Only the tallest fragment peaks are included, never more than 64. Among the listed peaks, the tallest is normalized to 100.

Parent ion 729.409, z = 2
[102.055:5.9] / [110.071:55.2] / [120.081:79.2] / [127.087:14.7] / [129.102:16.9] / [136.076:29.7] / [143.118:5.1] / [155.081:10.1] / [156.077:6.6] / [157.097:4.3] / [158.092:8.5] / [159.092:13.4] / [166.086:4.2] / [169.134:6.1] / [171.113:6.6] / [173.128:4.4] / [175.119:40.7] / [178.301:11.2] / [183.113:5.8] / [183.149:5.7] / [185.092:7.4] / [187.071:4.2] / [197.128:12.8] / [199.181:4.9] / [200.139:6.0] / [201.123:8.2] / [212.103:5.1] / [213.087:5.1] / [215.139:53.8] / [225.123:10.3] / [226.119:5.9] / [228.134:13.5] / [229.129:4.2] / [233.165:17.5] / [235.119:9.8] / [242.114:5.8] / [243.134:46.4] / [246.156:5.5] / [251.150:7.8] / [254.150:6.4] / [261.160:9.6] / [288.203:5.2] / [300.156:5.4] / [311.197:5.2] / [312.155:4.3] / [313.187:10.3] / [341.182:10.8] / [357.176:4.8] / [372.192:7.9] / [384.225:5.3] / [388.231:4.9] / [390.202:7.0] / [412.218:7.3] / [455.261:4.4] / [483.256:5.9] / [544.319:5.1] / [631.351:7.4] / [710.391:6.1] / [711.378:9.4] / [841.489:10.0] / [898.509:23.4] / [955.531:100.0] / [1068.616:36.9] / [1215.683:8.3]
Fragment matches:
| m/z | ion |
|---|---|
| 175.119 | y1 |
| 246.156 | y2 |
| 388.231 | y4 |
| 544.319 | y6 |
| 631.351 | y7 |
| 841.489 | y9 |
| 898.509 | y10 |
| 955.531 | y11 |
| 1068.616 | y12 |
| 1215.683 | y13 |
| 243.134 | b2 |
| 390.202 | b3 |
| 158.092 | y1-17 |
| 229.129 | y2-17 |
| 710.391 | y8-18 |
| 711.378 | y8-17 |
| 225.123 | b2-18 |
| 372.192 | b3-18 |
| 102.055 | a1 |
| 215.139 | a2 |
| 129.102 | internal GV-28 |
| 143.118 | internal LG-28 |
| 157.097 | internal GV |
| 171.113 | internal LG |
| 185.092 | internal PS |
| 228.134 | internal LGG |
| 233.165 | internal LF-28 |
| 242.114 | internal PSG |
| 261.160 | internal LF |
| 313.187 | internal VAAA |
| 341.182 | internal PSGV |
| 412.218 | internal PSGVA |
| 483.256 | internal PSGVAA |
| 120.081 | immonium F |
Top hit: ELFLGGLPSGVAAAR
Confidence: 0.99
Formula: C66H108N18O19; Share of listed intensity explained: 68%; Taxon: Scylla paramamosain

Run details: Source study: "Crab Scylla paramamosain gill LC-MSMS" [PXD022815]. The material is from Scylla paramamosain. Protease for the digest: trypsin. Spectra were acquired by HCD fragmentation; the instrument was Orbitrap Fusion Lumos.